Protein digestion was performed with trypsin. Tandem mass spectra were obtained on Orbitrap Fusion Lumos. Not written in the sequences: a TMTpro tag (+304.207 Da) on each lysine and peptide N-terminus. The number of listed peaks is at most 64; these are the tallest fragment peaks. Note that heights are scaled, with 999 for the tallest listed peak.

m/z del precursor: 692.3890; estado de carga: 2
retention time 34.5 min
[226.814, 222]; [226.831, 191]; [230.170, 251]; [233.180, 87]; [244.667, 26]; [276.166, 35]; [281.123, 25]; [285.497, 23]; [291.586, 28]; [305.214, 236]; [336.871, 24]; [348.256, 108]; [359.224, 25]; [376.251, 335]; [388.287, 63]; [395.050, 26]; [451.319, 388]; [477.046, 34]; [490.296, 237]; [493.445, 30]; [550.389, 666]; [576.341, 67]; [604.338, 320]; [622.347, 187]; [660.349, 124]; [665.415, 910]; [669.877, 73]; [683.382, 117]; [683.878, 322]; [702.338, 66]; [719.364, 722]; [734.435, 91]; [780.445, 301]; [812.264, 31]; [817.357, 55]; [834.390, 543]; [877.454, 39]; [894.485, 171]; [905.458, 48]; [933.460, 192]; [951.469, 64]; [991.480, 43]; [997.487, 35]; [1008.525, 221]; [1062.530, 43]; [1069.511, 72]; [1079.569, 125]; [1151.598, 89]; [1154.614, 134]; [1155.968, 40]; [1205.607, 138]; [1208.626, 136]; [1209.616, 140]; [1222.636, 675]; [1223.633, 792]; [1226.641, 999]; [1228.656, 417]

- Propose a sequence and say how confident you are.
  ANNN[Deamidated]DVK, probability 0.99

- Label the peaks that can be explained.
  - tag ion, 305.214
- a1, 348.256
- b1, 376.251
- y1, 451.319
- b2, 490.296
- y2, 550.389
- a3, 576.341
- b3, 604.338
- y3, 665.415
- prec-18^2+, 683.382
- prec-17^2+, 683.878
- b4-17, 702.338
- b4, 719.364
- y4, 780.445
- b5, 834.390
- y5-17, 877.454
- y5, 894.485
- b6, 933.460
- y6, 1008.525

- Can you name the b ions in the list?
  b1, b2, b3, b4, b5 and b6.

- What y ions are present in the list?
  y1, y2, y3, y4, y5 and y6.